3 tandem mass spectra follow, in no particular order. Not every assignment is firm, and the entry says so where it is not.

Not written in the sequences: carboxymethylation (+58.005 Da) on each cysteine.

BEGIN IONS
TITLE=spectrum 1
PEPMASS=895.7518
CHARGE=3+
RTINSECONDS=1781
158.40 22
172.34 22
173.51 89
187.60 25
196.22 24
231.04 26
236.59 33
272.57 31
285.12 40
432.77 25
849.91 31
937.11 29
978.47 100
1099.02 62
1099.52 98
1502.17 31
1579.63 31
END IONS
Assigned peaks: no ion series assigned
Ranked matches: unknown

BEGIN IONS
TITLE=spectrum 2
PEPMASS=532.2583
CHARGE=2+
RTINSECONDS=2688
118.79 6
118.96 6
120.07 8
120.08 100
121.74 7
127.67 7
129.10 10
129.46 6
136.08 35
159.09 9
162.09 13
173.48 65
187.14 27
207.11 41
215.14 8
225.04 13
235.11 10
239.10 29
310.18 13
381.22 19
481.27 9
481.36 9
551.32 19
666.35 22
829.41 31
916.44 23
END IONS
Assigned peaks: immonium F at 120.08 | a2 at 207.11 | immonium Y at 136.08 | y7 at 829.41 | y8 at 916.44 | y6 at 666.35 | y5 at 551.32 | y3 at 381.22 | y2 at 310.18 | b2 at 235.11 | y1-H2O at 129.10
Ranked matches:
1. FSYN(+0.98)GIAYK (confidence 99%)
Calculated monoisotopic mass: 1062.5022 Da
Intensity explained: 59%
Backbone bonds with an ion: 6 of 8
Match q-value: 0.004
From protein: Uncharacterized protein (MEDL_37434, A0A8S3STJ0)

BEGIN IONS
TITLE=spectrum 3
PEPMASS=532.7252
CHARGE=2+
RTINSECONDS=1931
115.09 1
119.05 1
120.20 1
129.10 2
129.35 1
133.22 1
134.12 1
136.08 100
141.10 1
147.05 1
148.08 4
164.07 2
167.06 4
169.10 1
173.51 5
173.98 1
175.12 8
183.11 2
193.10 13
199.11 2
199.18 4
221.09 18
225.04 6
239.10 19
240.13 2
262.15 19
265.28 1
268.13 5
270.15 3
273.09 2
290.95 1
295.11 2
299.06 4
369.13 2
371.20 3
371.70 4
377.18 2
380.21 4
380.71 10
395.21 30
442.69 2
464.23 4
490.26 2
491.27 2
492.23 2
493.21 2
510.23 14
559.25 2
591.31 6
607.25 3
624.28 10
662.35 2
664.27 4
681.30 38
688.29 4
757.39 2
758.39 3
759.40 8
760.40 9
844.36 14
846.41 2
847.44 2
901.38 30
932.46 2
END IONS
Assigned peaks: immonium Y at 136.08 | y6 at 681.30 | y3 at 395.21 | y8 at 901.38 | b2 at 221.09 | y4 at 510.23 | y7 at 844.36 | a2 at 193.10 | y5 at 624.28 | y1 at 175.12 | y6-NH3 at 664.27 | y5-NH3 at 607.25 | y4-H2O at 492.23 | y4-NH3 at 493.21 | y8-NH3++ at 442.69
Ranked matches:
1. YGYGNN(+0.98)GYR (confidence 99%)
Calculated monoisotopic mass: 1063.4359 Da
Intensity explained: 62%
Backbone bonds with an ion: 7 of 8
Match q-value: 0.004
From protein: Uncharacterized protein (MEDL_37916, A0A8S3STL6)

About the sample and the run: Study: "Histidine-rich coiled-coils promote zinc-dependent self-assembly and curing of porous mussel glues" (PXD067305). Sample from Mytilus edulis. Gel bands reduced with DTT, alkylated with iodoacetic acid, trypsin digested; nano-LC on Acclaim PepMap C18, 3 h 2-35% acetonitrile gradient; Orbitrap Fusion, MS1 120,000 resolution, HCD MS2 at top speed. The sample was digested using trypsin. Instrument for these spectra: Orbitrap Fusion.